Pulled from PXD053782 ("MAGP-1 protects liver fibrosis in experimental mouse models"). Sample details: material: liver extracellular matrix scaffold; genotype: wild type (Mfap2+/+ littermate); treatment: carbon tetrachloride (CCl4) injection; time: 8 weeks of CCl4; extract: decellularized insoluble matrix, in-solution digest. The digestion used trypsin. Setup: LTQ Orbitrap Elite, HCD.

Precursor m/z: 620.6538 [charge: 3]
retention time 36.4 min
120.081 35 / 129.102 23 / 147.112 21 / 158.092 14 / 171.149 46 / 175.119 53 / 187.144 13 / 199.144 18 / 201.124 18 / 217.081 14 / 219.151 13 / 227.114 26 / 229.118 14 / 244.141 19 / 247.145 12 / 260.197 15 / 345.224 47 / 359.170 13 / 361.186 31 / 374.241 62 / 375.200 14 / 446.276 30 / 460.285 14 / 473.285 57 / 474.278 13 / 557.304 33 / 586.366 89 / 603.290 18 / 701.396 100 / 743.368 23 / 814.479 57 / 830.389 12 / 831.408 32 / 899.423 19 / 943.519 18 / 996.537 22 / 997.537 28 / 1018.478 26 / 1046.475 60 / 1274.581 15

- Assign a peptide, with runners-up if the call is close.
  VVSRN[Deamidated]GESSELDLQGIR (98%)

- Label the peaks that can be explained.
  - y1-NH3+, 158.092
- a2+, 171.149
- y1+, 175.119
- b2+, 199.144
- internal LD-CO, 201.124
- internal ES, 217.081
- internal LD, 229.118
- internal SR, 244.141
- y3+, 345.224
- internal SRN[Deamidated], 359.170
- y4+, 473.285
- b5+, 557.304
- y5+, 586.366
- y6+, 701.396
- b7+, 743.368
- y7+, 814.479
- y15++, 831.408
- b9-H2O+, 899.423
- y8+, 943.519
- a10+, 1018.478
- b10+, 1046.475
- b12+, 1274.581

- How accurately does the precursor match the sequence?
  The mass error is +0.6 ppm, as the calculated m/z is 620.6534.

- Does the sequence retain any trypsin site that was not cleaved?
  Yes; the enzyme missed 1, after R4.

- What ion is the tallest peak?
  At m/z 701.396: y6+, corresponding to the last 6 residues (DLQGIR), charge 1+.

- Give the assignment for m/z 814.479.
  m/z 814.479 is identified as y7+, representing the last 7 residues (LDLQGIR), charge 1+.